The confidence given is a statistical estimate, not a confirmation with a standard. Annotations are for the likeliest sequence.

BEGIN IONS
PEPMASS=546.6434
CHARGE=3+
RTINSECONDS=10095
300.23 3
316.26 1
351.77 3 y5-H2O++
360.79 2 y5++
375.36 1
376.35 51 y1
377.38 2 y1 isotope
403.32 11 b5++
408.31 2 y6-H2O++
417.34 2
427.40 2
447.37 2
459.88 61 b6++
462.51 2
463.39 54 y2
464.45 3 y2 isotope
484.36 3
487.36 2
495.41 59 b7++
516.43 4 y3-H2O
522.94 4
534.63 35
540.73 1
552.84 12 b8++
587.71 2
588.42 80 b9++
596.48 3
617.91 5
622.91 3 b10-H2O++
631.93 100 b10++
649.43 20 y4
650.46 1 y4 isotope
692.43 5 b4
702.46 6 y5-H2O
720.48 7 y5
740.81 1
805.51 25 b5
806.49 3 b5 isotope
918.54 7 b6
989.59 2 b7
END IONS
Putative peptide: [TMT6plex]-DFEALLADASK[TMT6plex] (confidence 0.99)
Modified residues: a TMT 6/10/11-plex tag on the N-terminus and a TMT 6/10/11-plex tag on K11 | Molecular formula: C68[13C]8H122N14[15N]2O23 | Calculated monoisotopic mass: 1636.9078 Da | Share of listed intensity explained: 88% | Cleavages seen: 7 of 10 | From protein: Protein mono-ADP-ribosyltransferase PARP16 (PARP16, Q8N5Y8) | Species: Homo sapiens | Precursor neutral mass: 1636.908 Da | Order taken from the database: D1-A4

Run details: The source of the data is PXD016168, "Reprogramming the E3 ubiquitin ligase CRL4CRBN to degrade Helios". Derived from Homo sapiens. Sample details: run type: fraction series; strain: Jurkat; material: cells; health: T-cell acute lymphoblastic leukemia cell line; time: 4 hours; tmt channels: vehicle (DMSO) x3, ALV1 1 µM, ALV2 1 µM; fraction: 8. enzyme=trypsin. Recorded with CID fragmentation (instrument: Orbitrap Fusion Lumos). The fragment scans are low resolution (about ±0.5 m/z).